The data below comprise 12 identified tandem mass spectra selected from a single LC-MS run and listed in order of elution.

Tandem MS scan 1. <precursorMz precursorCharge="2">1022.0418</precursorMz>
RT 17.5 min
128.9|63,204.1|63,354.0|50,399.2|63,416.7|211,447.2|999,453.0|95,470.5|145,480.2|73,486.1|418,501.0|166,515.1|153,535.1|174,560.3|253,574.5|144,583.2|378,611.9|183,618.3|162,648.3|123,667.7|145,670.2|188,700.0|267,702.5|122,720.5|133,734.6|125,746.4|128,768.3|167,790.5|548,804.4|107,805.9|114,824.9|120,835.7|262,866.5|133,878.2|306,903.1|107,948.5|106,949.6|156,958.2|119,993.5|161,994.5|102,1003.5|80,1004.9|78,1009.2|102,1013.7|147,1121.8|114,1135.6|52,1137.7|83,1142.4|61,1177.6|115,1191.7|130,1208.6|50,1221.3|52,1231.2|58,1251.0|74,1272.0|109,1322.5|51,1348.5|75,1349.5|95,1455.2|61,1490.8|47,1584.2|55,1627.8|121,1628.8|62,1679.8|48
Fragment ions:
399.2,b4-NH3
535.1,b5-H2O or y4-NH3
720.5,y6-H2O
768.3,a7
878.2,y15 2+
1121.8,b10
1191.7,b11-NH3
1208.6,b11
1490.8,y13
1627.8,y14
1628.8,y14 isotope
Possible peptides:
  ATDKHKDIVISPEGEYIK | 0.90
Molecular formula: C91H147N23O30 | Protein match: Echinoderm microtubule-associated protein-like 4 (eml4, Q2TAF3)

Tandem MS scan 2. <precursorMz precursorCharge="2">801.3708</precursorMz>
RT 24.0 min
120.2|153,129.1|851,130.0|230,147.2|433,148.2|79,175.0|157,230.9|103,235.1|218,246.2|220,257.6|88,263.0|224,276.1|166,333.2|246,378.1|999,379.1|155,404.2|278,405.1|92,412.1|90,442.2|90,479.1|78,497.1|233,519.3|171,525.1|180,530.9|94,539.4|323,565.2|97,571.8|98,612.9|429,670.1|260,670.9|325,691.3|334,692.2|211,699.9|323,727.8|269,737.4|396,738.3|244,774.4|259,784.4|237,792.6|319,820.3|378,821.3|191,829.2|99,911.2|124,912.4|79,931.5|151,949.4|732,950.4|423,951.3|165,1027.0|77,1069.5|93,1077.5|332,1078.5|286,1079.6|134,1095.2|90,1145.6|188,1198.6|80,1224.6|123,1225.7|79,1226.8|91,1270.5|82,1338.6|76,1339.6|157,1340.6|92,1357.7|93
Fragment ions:
129.1,y1-H2O
147.2,y1
235.1,a2
246.2,y2
263.0,b2
333.2,y3
378.1,b3
379.1,b3 isotope
404.2,y4
405.1,y4 isotope
497.1,a4
525.1,b4
539.4,y10 2+
612.9,y11 2+
691.3,y7
727.8,y13 2+
792.6,p-H2O 2+
820.3,y8
821.3,y8 isotope
911.2,b7
931.5,y9-H2O
949.4,y9
950.4,y9 isotope
1069.5,b9
1077.5,y10
1078.5,y10 isotope
1198.6,b10
1224.6,y11
1225.7,y11 isotope
1338.6,b12-H2O
1339.6,y12
1340.6,y12 isotope
Possible peptides:
  FDDFKEEGTEASVK | 0.99
Molecular formula: C70H104N16O27

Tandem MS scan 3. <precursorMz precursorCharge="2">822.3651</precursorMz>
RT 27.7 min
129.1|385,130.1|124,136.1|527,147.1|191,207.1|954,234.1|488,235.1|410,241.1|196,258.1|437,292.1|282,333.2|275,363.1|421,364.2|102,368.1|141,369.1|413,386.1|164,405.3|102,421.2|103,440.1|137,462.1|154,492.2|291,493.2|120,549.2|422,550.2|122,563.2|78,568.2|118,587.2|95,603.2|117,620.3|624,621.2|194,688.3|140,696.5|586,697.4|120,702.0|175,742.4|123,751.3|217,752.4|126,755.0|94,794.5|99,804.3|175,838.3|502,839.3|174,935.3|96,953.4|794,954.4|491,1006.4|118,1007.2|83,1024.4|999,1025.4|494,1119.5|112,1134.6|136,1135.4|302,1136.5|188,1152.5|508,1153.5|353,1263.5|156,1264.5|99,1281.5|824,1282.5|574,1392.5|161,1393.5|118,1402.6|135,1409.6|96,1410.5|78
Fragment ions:
129.1,y1-H2O
136.1,Imm-Y
147.1,y1
207.1,a2
234.1,y2
333.2,y3
363.1,b3
364.2,b3 isotope
462.1,y4
492.2,b4
493.2,b4 isotope
549.2,y5
550.2,y5 isotope
603.2,b5-NH3
620.3,y6
621.2,y6 isotope
751.3,y7
752.4,y7 isotope
838.3,y8
839.3,y8 isotope
935.3,y9-H2O
953.4,y9
954.4,y9 isotope
1006.4,b9-H2O
1007.2,b9-H2O isotope
1024.4,y10
1025.4,y10 isotope
1134.6,y11-H2O
1135.4,y11-NH3
1136.5,y11-NH3 isotope
1152.5,y11
1153.5,y11 isotope
1263.5,y12-H2O
1281.5,y12
1282.5,y12 isotope
1392.5,b13-H2O or y13-NH3
1409.6,y13
1410.5,b13
Possible peptides:
  AYQEQADSMASEVSK | 0.99
Molecular formula: C67H106N18O28S

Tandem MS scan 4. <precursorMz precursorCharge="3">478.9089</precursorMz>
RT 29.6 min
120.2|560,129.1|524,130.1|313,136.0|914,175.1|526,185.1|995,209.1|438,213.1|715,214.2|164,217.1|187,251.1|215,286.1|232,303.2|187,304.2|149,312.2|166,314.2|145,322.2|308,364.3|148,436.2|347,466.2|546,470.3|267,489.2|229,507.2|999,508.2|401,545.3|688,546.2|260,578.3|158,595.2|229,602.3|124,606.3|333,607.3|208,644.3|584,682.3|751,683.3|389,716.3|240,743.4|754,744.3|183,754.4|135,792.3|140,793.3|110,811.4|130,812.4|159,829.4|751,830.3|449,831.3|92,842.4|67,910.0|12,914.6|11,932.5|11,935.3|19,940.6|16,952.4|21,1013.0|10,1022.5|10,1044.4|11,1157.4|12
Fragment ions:
120.2,Imm-F
136.0,Imm-Y
175.1,y1
209.1,b2
286.1,y2-NH3
303.2,y2
322.2,b3
436.2,b4
466.2,y3
489.2,b5-H2O
507.2,b5
508.2,b5 isotope
578.3,y4-NH3 or a6
595.2,y4
606.3,b6
682.3,y5
683.3,y5 isotope
812.4,a8 or y6-NH3
829.4,y6
830.3,y6 isotope
952.4,b9-NH3
Possible peptides:
  AHLNAVFSEYQR | 0.99
Molecular formula: C64H95N19O19

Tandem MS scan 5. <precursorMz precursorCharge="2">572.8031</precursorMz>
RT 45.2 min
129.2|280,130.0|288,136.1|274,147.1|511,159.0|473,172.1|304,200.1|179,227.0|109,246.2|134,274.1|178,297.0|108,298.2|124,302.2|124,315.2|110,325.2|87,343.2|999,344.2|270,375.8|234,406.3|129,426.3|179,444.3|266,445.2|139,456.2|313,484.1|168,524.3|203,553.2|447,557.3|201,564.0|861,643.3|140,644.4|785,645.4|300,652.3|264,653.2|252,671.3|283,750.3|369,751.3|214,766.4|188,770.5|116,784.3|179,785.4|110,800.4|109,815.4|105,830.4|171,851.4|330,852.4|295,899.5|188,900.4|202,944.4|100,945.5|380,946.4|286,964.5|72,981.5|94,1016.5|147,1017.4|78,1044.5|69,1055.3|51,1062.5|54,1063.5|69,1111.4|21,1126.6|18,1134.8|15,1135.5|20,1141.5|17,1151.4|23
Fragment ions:
129.2,y1-H2O
130.0,y1-NH3
147.1,y1
159.0,Imm-W
172.1,a2
200.1,b2
246.2,y2
297.0,b3-H2O
298.2,b3-NH3
315.2,b3
325.2,y3-H2O
343.2,y3
426.3,y4-H2O
444.3,y4
484.1,b4-NH3
557.3,y5
564.0,p-H2O 2+
644.4,y6
645.4,y6 isotope
784.3,b7-H2O
830.4,y7
899.5,b8
945.5,y8
946.4,y8 isotope
981.5,b9-NH3
1016.5,y9
1017.4,y9 isotope
Possible peptides:
  QADWSLTPVK | 0.99
Molecular formula: C52H81N13O16

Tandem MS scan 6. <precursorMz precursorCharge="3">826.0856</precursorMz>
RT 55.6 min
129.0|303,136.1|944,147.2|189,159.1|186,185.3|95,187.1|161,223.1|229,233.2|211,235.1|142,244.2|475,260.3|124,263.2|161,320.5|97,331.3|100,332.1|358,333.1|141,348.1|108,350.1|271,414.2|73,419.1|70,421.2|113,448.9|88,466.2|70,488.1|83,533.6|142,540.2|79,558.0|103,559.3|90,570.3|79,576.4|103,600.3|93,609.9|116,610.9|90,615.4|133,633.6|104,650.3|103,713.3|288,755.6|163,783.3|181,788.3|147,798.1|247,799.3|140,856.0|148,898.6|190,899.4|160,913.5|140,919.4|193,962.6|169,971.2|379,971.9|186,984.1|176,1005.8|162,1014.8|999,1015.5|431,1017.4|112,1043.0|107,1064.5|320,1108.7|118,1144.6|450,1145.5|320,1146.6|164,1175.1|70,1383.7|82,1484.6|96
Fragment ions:
129.0,y1-H2O
136.1,Imm-Y
147.2,y1
159.1,a2
187.1,b2
260.3,y2
332.1,b3-H2O
350.1,b3
559.3,y5-NH3
576.4,y5
919.4,y8
971.2,y18 2+
1014.8,y19 2+
1064.5,y20 2+
1144.6,y10
Possible peptides:
  VSYVSGSSLLTTHPQPMDQTSLK | 0.99
Molecular formula: C107H174N28O37S

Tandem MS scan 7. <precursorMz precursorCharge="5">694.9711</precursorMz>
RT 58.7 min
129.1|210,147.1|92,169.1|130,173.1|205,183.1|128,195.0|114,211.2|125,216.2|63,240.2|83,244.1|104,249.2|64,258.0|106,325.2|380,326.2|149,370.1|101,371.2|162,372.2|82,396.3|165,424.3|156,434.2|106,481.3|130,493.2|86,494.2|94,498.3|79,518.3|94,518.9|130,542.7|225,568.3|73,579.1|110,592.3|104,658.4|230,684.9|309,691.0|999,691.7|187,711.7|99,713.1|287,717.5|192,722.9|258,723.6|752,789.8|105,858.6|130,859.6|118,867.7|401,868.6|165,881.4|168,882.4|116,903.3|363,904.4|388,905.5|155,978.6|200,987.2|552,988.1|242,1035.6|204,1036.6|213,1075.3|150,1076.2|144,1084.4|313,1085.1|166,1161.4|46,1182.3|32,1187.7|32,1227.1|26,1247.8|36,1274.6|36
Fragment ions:
216.2,b2
370.1,b4
481.3,b5-NH3
498.3,b5
568.3,b6-NH3
658.4,y18 3+
691.0,y19 3+
713.1,b7 or y12 2+
723.6,y20 3+
867.7,y15 2+
881.4,b9
882.4,b9 isotope
903.3,y16 2+
987.2,y18 2+
1035.6,y19 2+
1075.3,y20-H2O 2+
1084.4,y20 2+
1187.7,b12-H2O
1274.6,b26 2+
Possible peptides:
  QSGPQSQPAPLNVPPPAAPVLGTINDENRRPPR | 0.90
Molecular formula: C150H244N48O47

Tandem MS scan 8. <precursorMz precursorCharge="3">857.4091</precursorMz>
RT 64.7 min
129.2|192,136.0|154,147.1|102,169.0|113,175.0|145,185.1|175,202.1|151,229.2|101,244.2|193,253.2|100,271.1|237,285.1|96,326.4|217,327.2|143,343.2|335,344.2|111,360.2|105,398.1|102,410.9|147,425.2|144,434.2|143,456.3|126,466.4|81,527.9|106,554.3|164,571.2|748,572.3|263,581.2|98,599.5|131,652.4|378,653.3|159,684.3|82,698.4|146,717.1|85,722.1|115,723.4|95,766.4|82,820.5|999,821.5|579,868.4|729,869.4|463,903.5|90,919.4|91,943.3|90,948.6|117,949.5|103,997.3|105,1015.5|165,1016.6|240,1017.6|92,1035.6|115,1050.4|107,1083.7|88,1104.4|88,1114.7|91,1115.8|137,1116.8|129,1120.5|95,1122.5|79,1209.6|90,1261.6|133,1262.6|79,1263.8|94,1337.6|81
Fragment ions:
175.0,y1
343.2,y3
410.9,y8 2+
456.3,y4
652.4,y6
653.3,y6 isotope
723.4,y7
820.5,y8
821.5,y8 isotope
919.4,y19 2+
948.6,y9
1035.6,y10
1114.7,b24 2+
1120.5,b12
1122.5,y11
1209.6,y12
1337.6,y14
Possible peptides:
  ESSADGADNMAALGASSSQPAPVLPAR | 0.99
Molecular formula: C105H172N32O41S | Protein match: E3 ubiquitin-protein ligase (rnf146.L, A0A974HJJ1)

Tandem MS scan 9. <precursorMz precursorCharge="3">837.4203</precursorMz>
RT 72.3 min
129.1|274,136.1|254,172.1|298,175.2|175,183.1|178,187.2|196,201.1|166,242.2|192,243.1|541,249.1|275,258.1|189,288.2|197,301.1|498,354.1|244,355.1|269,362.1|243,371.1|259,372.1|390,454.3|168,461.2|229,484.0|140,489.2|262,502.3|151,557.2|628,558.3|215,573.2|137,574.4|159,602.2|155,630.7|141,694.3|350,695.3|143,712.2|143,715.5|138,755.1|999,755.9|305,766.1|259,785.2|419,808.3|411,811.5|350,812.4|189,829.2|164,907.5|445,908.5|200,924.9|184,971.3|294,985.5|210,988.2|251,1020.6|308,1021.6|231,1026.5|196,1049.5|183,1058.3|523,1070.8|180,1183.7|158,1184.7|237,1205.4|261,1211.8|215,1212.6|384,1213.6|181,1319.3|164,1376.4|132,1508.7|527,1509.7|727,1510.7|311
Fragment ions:
136.1,Imm-Y
172.1,b2
175.2,y1
301.1,b3
354.1,b4-H2O
355.1,b4-NH3
372.1,b4
454.3,y8 2+
557.2,y5
558.3,y5 isotope
694.3,y6
695.3,y6 isotope
755.1,y13 2+
808.3,y7
811.5,y14 2+
907.5,y8
908.5,y8 isotope
985.5,b9-NH3
1020.6,y9
1021.6,y9 isotope
1183.7,y10
1508.7,y13
Possible peptides:
  NGEAFQNQLPDLYIVNHPEVGR | 0.99
Molecular formula: C111H168N32O35

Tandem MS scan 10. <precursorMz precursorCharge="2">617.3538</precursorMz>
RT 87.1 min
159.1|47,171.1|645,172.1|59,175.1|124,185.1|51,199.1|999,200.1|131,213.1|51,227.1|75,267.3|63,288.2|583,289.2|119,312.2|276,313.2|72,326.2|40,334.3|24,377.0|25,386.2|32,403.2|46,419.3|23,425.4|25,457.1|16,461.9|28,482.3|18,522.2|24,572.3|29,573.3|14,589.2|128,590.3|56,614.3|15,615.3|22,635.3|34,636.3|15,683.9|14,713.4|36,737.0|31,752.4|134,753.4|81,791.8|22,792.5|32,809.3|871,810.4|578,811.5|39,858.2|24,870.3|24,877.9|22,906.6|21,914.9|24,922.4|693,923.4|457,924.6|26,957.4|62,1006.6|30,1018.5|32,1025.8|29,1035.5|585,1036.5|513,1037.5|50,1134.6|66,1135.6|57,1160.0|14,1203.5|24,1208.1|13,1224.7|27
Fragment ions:
159.1,Imm-W
171.1,a2
175.1,y1
199.1,b2
288.2,y2
312.2,b3
386.2,y3-NH3
403.2,y3
461.9,y7 2+
482.3,b5
572.3,y4-NH3
573.3,y4-NH3 isotope
589.2,y4
590.3,y4 isotope
752.4,y5
753.4,y5 isotope
809.3,y6
810.4,y6 isotope
922.4,y7
923.4,y7 isotope
1018.5,y8-NH3
1035.5,y8
1134.6,y9
1135.6,y9 isotope
Possible peptides:
  VVILGYWDIR | 0.99
Molecular formula: C60H92N14O14

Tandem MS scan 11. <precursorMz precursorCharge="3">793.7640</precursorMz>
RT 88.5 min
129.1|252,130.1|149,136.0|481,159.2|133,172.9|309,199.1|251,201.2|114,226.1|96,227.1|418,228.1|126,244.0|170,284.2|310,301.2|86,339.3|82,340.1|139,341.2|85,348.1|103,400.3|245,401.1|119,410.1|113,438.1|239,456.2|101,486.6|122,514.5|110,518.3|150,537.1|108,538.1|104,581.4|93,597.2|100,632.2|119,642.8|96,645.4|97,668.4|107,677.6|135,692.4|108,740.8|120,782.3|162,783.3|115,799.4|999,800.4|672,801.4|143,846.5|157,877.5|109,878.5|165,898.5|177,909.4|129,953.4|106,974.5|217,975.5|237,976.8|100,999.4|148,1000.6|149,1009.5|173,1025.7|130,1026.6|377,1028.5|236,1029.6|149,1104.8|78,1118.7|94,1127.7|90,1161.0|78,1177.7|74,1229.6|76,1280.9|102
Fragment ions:
199.1,a2
227.1,b2
244.0,y2-NH3
340.1,b3
348.1,y3
400.3,y8 2+ or b7 2+
518.3,y5
677.6,y14 2+
799.4,y8 or b7
898.5,y9
999.4,y10
1009.5,b9-NH3
1026.6,b9
1127.7,y12
Possible peptides:
  LLLNEDTNLPEGATVPALGLSNK | 0.90
Molecular formula: C104H175N27O36 | Protein match: Elongator complex protein 2 (XELAEV_18033349mg, A0A974HDX1)

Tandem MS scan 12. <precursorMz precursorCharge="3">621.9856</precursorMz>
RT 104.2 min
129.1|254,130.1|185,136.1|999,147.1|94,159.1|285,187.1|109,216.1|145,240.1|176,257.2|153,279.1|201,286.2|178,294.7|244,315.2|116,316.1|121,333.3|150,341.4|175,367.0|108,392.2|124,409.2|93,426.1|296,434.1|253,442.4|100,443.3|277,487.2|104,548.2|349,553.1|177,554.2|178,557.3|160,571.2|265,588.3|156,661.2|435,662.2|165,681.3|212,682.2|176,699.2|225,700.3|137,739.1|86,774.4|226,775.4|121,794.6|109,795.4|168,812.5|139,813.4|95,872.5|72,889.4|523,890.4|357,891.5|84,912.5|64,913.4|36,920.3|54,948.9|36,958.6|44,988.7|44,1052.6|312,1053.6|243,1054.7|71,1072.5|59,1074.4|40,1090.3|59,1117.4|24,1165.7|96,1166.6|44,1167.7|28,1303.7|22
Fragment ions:
129.1,y1-H2O or b2 2+
136.1,Imm-Y
147.1,y1
159.1,Imm-W
240.1,b2-NH3
257.2,b2
315.2,y2-H2O
316.1,y2-NH3
333.3,y2
426.1,b3-NH3
434.1,y3
443.3,b3
548.2,y4
553.1,b4-H2O
554.2,b4-NH3
571.2,b4
661.2,y5
662.2,y5 isotope
681.3,b5-H2O
699.2,b5
774.4,y6
775.4,y6 isotope
795.4,b6-NH3 or y12-H2O 2+
812.5,b6
813.4,b6 isotope
872.5,y7-NH3
889.4,y7
890.4,y7 isotope
1052.6,y8
1053.6,y8 isotope
1072.5,b8-H2O
1090.3,b8
1165.7,y9
1166.6,y9 isotope
Possible peptides:
  QQWQQLYDILNTWK | 0.99
Molecular formula: C87H126N22O24 | Protein match: Eukaryotic translation initiation factor 3 subunit M (eif3m, Q7ZYU8)

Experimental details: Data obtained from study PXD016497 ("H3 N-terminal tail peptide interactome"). organism=Xenopus laevis. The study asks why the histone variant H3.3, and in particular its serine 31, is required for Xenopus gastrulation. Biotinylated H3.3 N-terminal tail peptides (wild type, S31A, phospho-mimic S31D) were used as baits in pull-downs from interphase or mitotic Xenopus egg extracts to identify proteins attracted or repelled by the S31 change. Sample details: material: egg extract; extract: biotinylated H3.3 N-terminal tail peptide pull-down, streptavidin beads. The digesting enzyme was trypsin. Data were collected with HCD fragmentation on Orbitrap Fusion. Fragments were measured at unit resolution, so match them within 0.5 m/z.